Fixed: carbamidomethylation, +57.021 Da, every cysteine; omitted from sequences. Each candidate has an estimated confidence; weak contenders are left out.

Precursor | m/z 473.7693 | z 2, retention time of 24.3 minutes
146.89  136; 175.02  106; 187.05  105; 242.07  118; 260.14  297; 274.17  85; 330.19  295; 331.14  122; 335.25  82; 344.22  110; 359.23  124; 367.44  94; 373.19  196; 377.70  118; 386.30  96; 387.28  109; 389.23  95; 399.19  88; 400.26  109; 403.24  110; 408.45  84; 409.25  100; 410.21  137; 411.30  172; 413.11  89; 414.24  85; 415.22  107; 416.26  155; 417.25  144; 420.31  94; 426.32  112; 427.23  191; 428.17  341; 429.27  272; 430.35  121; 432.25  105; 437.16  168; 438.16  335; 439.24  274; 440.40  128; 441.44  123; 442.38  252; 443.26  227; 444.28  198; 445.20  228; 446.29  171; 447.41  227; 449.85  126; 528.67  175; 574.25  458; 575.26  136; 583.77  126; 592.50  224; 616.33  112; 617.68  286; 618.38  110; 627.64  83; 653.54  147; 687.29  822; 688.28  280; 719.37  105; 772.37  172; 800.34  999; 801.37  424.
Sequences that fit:
* SSRNELLK | 99%
Formula: C39H71N13O14
From protein: 60S ribosomal protein L7a (TCDM_01690, V5DPU1)
Protein's organism: Trypanosoma cruzi
Neutral mass: 945.524 Da
Order taken from the database: none
Fragment matches: 175.02 [b2], 260.14 [y2], 331.14 [b3], 373.19 [y3], 428.17 [b4-17], 445.20 [b4], 574.25 [b5], 575.26 [b5 M+1], 616.33 [y5], 687.29 [b6], 688.28 [b6 M+1], 800.34 [b7], 801.37 [b7 M+1]

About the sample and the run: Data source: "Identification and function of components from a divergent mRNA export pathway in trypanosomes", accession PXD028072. This one is from Trypanosoma cruzi Dm28c. Sample details: strain: Dm28c; genotype: wild type. The proteins were cleaved with trypsin. Spectrometer: LTQ Orbitrap XL ETD. Fragments were measured at unit resolution, so match them within 0.5 m/z.